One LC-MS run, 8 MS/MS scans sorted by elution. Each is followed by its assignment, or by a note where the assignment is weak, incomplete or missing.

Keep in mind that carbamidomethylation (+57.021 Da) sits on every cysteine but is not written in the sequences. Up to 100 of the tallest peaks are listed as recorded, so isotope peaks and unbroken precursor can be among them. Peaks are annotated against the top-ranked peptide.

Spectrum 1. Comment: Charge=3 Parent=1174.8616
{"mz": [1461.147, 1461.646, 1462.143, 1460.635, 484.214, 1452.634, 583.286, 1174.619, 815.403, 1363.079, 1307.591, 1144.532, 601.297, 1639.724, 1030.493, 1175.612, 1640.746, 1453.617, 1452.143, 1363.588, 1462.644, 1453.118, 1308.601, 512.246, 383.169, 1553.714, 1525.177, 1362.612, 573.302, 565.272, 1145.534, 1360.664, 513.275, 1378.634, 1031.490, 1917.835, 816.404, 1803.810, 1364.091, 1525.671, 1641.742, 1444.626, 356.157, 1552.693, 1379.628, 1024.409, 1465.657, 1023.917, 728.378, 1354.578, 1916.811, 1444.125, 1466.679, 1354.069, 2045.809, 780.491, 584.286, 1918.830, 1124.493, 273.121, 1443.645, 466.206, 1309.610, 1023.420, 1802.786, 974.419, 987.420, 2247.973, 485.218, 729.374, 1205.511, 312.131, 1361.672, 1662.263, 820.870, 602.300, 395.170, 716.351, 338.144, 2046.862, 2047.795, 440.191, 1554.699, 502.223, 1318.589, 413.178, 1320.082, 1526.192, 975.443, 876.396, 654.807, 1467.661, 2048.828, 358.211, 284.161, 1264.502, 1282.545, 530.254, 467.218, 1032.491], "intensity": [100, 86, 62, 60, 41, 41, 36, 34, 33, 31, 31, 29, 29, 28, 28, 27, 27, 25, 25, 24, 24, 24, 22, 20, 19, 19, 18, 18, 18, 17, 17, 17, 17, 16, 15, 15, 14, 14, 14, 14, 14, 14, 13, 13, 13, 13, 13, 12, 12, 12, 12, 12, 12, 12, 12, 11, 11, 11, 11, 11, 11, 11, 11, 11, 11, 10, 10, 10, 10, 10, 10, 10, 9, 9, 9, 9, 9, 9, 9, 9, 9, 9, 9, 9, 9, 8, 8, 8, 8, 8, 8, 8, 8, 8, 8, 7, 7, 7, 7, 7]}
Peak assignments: [(513.275, "y4"), (728.378, "y6 +SQ"), (815.403, "y7 +S"), (1030.493, "y9 +SQ"), (1144.532, "y10 +N"), (1307.591, "y11 +Y"), (1378.634, "y12 +A"), (1465.657, "y13 +S"), (1552.693, "y14 +S"), (1639.724, "y15 +S"), (1802.786, "y16 +Y"), (1205.511, "y21^2"), (1363.079, "y24^2 +SNN"), (1525.177, "y28^2"), (530.254, "b7"), (601.297, "b8 +A"), (1362.612, "b15"), (358.211, "y3-H2O"), (1354.069, "y24-H2O^2"), (1452.143, "y26-H2O^2"), (512.246, "b7-H2O"), (583.286, "b8-H2O"), (573.302, "a8"), (273.121, "int TGGG"), (284.161, "int PVS"), (584.286, "b8-H2O isotope"), (602.300, "b8 isotope"), (816.404, "y7 isotope"), (1031.490, "y9 isotope"), (1032.491, "y9 2nd isotope"), (1145.534, "y10 isotope"), (1308.601, "y11 isotope"), (1309.610, "y11 2nd isotope"), (1354.578, "y24-H2O^2 isotope"), (1363.588, "y24^2 isotope"), (1364.091, "y24^2 2nd isotope"), (1379.628, "y12 isotope"), (1452.634, "y26-H2O^2 isotope"), (1525.671, "y28^2 isotope")]
Peptide: VTGGGTGAPVSNNYSNQN[+0.9840]YSSSAYNSQSSQHQTK via the M+1 peak
Certainty: weak
Could also be: VTGGGTGAPVSNNYSNQNYSSSAYNSQSSQHQTK via the M+2 peak (very weak); VTGGGTGAPVSNNYSN[+0.9840]QNYSSSAYNSQSSQHQTK via the M+1 peak (very weak)
The 1 Da shift has two readings: isotope or deamidation.

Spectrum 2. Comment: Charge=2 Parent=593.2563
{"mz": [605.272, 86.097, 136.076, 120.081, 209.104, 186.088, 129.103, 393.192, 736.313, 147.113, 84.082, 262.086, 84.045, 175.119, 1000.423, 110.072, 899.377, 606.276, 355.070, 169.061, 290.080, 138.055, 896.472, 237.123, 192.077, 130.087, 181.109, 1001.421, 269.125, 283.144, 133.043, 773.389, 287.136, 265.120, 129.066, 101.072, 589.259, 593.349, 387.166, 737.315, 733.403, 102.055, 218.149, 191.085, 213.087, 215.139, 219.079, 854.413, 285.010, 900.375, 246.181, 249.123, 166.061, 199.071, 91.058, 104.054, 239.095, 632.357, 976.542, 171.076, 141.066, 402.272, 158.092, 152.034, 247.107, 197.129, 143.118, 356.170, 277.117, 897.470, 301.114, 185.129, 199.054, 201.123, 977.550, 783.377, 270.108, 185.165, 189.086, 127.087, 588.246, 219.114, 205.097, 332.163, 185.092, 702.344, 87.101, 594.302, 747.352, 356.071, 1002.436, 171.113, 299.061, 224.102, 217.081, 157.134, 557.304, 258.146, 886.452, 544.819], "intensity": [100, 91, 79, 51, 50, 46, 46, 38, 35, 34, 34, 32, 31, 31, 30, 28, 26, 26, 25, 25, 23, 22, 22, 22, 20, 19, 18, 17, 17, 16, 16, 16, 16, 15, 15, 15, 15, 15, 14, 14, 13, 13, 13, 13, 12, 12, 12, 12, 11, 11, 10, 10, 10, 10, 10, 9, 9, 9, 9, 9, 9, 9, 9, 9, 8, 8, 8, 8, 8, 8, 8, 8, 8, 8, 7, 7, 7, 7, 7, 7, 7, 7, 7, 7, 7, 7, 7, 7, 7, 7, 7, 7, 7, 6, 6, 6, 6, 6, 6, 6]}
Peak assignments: [(175.119, "y1 +R"), (393.192, "y3 +MS"), (605.272, "y5 +PD"), (736.313, "y6 +M"), (899.377, "y7 +Y"), (1000.423, "y8 +T"), (186.088, "b2 +GQ"), (287.136, "b3 +T"), (588.246, "y5-NH3"), (169.061, "b2-NH3"), (269.125, "b3-H2O"), (270.108, "b3-NH3"), (158.092, "a2"), (84.045, "Q-NH3 immonium"), (101.072, "Q immonium"), (104.054, "M immonium"), (136.076, "Y immonium"), (606.276, "y5 isotope"), (737.315, "y6 isotope"), (900.375, "y7 isotope"), (1001.421, "y8 isotope")]
Peptide: GQTYMPDMSR
Certainty: very strong
Could also be: none close

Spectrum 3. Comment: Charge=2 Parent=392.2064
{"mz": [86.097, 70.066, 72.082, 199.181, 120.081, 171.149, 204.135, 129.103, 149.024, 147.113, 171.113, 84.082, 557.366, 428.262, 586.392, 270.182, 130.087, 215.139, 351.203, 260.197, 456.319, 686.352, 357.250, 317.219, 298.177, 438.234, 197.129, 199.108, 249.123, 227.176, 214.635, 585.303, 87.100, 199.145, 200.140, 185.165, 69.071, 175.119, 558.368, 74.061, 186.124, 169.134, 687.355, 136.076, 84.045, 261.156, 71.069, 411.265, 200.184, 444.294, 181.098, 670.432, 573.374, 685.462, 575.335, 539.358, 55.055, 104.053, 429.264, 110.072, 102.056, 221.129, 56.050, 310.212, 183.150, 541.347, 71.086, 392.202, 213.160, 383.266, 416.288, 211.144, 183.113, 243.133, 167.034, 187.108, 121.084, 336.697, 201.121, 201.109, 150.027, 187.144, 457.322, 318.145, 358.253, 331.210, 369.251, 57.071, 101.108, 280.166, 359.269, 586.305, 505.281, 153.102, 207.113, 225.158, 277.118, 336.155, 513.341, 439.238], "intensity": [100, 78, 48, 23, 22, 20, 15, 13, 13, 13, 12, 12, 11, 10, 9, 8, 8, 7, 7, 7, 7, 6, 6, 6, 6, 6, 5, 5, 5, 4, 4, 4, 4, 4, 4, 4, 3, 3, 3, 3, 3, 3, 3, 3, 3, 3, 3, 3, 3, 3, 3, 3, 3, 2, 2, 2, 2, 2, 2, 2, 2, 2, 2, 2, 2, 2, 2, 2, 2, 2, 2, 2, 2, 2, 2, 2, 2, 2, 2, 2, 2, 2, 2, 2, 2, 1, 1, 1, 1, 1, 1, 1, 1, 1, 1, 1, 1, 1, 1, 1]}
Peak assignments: [(147.113, "y1 +K"), (204.135, "y2 +G"), (351.203, "y3 +F"), (438.234, "y4 +S"), (585.303, "y5 +F"), (686.352, "y6 +T"), (199.108, "b2 +PT"), (129.103, "y1-H2O"), (130.087, "y1-NH3"), (186.124, "y2-H2O"), (187.108, "y2-NH3"), (181.098, "b2-H2O"), (171.113, "a2"), (318.145, "int TFS-H2O"), (336.155, "int TFS"), (70.066, "P immonium"), (74.061, "T immonium"), (84.082, "K-NH3 immonium"), (101.108, "K immonium"), (120.081, "F immonium"), (71.069, "P immonium isotope"), (121.084, "F immonium isotope"), (439.238, "y4 isotope"), (586.305, "y5 isotope"), (687.355, "y6 isotope")]
Peptide: PTFSFGK
Certainty: strong
Could also be: none close

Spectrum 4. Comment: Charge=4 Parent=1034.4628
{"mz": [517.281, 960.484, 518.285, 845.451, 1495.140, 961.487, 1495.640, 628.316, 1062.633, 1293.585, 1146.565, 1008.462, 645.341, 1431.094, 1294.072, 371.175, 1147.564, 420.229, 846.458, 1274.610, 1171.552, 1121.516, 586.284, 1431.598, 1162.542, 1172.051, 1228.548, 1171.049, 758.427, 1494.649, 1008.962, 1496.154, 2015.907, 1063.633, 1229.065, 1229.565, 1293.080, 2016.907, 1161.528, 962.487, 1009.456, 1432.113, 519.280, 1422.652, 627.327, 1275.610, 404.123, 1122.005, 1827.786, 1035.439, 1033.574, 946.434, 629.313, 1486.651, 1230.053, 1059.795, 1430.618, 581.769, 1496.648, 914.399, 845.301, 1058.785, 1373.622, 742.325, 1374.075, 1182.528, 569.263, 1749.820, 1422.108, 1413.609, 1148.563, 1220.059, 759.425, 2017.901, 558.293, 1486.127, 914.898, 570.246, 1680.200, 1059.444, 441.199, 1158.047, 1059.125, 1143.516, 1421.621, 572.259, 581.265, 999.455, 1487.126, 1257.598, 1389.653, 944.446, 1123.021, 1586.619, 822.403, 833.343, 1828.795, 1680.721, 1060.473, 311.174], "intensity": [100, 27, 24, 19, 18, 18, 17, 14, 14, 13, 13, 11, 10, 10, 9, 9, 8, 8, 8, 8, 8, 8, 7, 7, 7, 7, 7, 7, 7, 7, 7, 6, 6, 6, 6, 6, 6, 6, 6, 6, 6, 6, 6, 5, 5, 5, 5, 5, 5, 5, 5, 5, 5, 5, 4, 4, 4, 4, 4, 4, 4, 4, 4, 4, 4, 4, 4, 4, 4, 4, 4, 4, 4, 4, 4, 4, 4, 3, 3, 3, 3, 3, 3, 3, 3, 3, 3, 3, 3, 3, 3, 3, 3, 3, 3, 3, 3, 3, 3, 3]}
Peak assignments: [(420.229, "y3 +CIK"), (517.281, "y4 +P"), (645.341, "y5 +Q"), (758.427, "y6 +L"), (845.451, "y7 +S"), (960.484, "y8 +D"), (1146.565, "y9 +W"), (1389.653, "y11 +DQ"), (586.284, "b5"), (833.343, "b7 +SC"), (946.434, "b8 +L"), (1060.473, "b9 +N"), (1161.528, "b10 +T"), (581.265, "b10^2"), (1274.610, "b11 +L"), (1749.820, "b15"), (2015.907, "b17 +HE"), (1008.462, "b17^2"), (1121.516, "b19^2 +PE"), (1171.049, "b20^2 +V"), (1228.548, "b21^2 +D"), (1293.080, "b22^2 +E"), (1430.618, "b24^2 +CD"), (1494.649, "b25^2 +Q"), (1058.785, "b26^3 +W"), (628.316, "y5-NH3"), (569.263, "b5-NH3"), (1143.516, "b10-H2O"), (572.259, "b10-H2O^2"), (1257.598, "b11-NH3"), (999.455, "b17-H2O^2"), (1162.542, "b20-NH3^2"), (1220.059, "b21-NH3^2"), (1421.621, "b24-H2O^2"), (1486.127, "b25-NH3^2"), (1680.200, "b28-NH3^2"), (558.293, "a5"), (371.175, "int PCI"), (404.123, "int CDQ"), (441.199, "int PEVD"), (570.246, "int PEVDE"), (518.285, "y4 isotope"), (581.769, "b10^2 isotope"), (759.425, "y6 isotope"), (846.458, "y7 isotope"), (961.487, "y8 isotope"), (962.487, "y8 2nd isotope"), (1008.962, "b17^2 isotope"), (1009.456, "b17^2 2nd isotope"), (1059.125, "b26^3 isotope"), (1147.564, "y9 isotope"), (1148.563, "y9 2nd isotope"), (1171.552, "b20^2 isotope"), (1172.051, "b20^2 2nd isotope"), (1275.610, "b11 isotope"), (1293.585, "b22^2 isotope"), (1495.140, "b25^2 isotope"), (1495.640, "b25^2 2nd isotope"), (1496.154, "b25^2 3rd isotope"), (2016.907, "b17 isotope"), (2017.901, "b17 2nd isotope")]
Peptide: KDDNISCLNTLFNDVHEPEVDECDQWDSLQPCIK via the M+1 peak
Certainty: strong
Could also be: none close

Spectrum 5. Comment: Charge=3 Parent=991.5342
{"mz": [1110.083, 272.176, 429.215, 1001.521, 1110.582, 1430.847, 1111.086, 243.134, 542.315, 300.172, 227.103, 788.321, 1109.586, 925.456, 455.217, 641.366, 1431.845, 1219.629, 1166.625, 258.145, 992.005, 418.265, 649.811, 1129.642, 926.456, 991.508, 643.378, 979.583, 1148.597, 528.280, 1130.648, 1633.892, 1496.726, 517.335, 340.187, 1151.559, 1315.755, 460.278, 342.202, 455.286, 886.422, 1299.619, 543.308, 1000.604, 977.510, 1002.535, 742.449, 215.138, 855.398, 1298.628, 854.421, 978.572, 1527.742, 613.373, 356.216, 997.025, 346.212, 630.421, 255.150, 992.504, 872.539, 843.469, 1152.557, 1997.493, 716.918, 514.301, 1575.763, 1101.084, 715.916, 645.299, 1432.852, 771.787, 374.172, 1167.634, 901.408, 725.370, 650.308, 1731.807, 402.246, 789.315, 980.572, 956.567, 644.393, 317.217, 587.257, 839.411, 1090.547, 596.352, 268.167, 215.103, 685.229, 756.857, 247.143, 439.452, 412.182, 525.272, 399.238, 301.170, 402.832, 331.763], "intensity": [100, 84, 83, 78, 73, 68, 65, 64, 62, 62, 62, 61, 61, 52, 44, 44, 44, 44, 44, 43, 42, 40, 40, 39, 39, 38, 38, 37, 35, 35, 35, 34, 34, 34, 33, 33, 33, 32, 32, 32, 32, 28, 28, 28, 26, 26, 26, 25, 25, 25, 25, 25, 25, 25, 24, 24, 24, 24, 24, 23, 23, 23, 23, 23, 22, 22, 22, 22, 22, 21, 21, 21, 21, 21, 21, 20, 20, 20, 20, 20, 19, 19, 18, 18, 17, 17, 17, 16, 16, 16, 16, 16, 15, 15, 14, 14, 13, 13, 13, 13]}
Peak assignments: [(346.212, "y3 +AQK"), (643.378, "y6 +TPV"), (742.449, "y7 +V"), (978.572, "y9 +HV"), (1430.847, "y13"), (715.916, "y13^2"), (1109.586, "y20^2"), (300.172, "b2 +WI"), (429.215, "b3 +E"), (641.366, "b5 +LV"), (258.145, "y2-NH3"), (1315.755, "y12-H2O"), (1101.084, "y20-NH3^2"), (272.176, "a2"), (613.373, "a5"), (268.167, "int PVA"), (340.187, "int IPE"), (342.202, "int ELV"), (455.217, "int PEID"), (455.286, "int IELV"), (979.583, "y9 isotope"), (1110.083, "y20^2 isotope"), (1110.582, "y20^2 2nd isotope"), (1111.086, "y20^2 3rd isotope"), (1431.845, "y13 isotope"), (1432.852, "y13 2nd isotope")]
Peptide: WIELVIPEIDMSDPEIIHVVTPVAQK via the M+1 peak
Certainty: strong
Could also be: none close

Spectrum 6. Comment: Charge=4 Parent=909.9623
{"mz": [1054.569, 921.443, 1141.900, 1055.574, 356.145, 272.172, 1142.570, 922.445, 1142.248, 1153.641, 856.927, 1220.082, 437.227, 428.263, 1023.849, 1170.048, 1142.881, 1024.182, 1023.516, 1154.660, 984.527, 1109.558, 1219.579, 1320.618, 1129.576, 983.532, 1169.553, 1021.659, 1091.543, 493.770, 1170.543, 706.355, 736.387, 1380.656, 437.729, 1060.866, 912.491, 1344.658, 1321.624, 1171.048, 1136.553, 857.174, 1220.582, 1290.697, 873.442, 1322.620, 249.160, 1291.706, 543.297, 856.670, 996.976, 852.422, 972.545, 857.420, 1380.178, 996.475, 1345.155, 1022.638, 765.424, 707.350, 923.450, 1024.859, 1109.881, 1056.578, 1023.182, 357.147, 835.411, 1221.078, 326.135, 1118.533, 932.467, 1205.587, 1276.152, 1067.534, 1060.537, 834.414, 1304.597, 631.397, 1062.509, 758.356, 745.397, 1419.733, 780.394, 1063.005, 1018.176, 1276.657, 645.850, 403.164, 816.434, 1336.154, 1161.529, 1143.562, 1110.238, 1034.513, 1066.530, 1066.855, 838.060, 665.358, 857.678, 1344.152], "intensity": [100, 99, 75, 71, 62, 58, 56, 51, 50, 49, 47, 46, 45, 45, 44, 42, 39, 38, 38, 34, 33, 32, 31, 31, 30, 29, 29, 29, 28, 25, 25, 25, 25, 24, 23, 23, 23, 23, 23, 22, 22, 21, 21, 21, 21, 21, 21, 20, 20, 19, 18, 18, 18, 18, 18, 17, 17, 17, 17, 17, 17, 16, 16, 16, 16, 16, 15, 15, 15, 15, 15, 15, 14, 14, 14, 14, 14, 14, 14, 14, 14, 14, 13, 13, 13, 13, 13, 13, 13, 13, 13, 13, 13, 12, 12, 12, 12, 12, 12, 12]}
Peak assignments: [(765.424, "y6"), (912.491, "y7 +F"), (983.532, "y8 +A"), (1054.569, "y9 +A"), (1153.641, "y10 +V"), (1290.697, "y11 +H"), (645.850, "y11^2"), (996.475, "y17^2"), (1169.553, "y20^2 +SQM"), (1344.152, "y23^2 +HIV"), (1023.182, "y27^3"), (984.527, "y8 isotope"), (996.976, "y17^2 isotope"), (1023.516, "y27^3 isotope"), (1023.849, "y27^3 2nd isotope"), (1024.182, "y27^3 3rd isotope"), (1055.574, "y9 isotope"), (1056.578, "y9 2nd isotope"), (1170.048, "y20^2 isotope"), (1170.543, "y20^2 2nd isotope"), (1171.048, "y20^2 3rd isotope"), (1291.706, "y11 isotope"), (1344.658, "y23^2 isotope"), (1345.155, "y23^2 2nd isotope")]
Peptide: TIPEEPVLAHIVSQMENESNQHVAAFTYNVLR
Certainty: strong
Could also be: none close

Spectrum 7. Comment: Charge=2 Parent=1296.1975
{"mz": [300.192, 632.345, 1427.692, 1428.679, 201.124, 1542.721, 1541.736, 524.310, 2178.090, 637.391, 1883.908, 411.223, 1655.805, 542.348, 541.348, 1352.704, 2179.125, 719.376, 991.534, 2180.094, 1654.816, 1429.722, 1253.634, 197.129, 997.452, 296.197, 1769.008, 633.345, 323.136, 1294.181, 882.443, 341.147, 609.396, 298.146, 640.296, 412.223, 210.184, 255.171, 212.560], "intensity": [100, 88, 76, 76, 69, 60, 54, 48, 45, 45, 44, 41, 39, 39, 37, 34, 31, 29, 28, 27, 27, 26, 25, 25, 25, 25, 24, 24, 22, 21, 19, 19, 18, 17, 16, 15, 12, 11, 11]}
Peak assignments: [(632.345, "y6"), (719.376, "y7 +S"), (882.443, "y8 +Y"), (1427.692, "y13"), (1541.736, "y14 +N"), (1654.816, "y15 +I"), (2178.090, "y20"), (201.124, "b2 +SI"), (300.192, "b3 +V"), (609.396, "b6 +LPV"), (197.129, "int PV"), (296.197, "int PVV"), (411.223, "int PVVD"), (524.310, "int PVVDL"), (637.391, "int PVVDLI"), (412.223, "int PVVD isotope"), (633.345, "y6 isotope")]
Peptide: SIVLPVVDLINPVSFDYSPSMVAK via the M+1 peak
Certainty: weak
Could also be: SIVLPVVDLIN[+0.9840]PVSFDYSPSMVAK (weak)
The 1 Da shift has two readings: isotope or deamidation.

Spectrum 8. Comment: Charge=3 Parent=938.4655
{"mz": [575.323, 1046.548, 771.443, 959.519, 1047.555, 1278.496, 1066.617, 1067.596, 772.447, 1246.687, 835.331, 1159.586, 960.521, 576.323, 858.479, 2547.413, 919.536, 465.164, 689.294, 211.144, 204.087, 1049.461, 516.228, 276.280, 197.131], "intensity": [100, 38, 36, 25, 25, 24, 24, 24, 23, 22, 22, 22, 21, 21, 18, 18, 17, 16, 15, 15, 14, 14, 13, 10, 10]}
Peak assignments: [(575.323, "y5"), (771.443, "y7 +PV"), (858.479, "y8 +S"), (959.519, "y9 +T"), (1046.548, "y10 +S"), (1246.687, "y12 +SL"), (465.164, "b4"), (835.331, "b7 +PSW"), (1049.461, "b9 +TL"), (1278.496, "b11-H2O"), (197.131, "int PV"), (211.144, "int PL"), (576.323, "y5 isotope"), (772.447, "y7 isotope"), (960.521, "y9 isotope"), (1047.555, "y10 isotope")]
Peptide: FSDDPSWTLCSVVASLSTSPVPLSMK via the M+2 peak
Certainty: strong
Could also be: none close

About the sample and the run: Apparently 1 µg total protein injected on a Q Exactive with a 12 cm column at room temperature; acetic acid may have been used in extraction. The enzyme used for digestion was trypsin. Fragmentation used: HCD.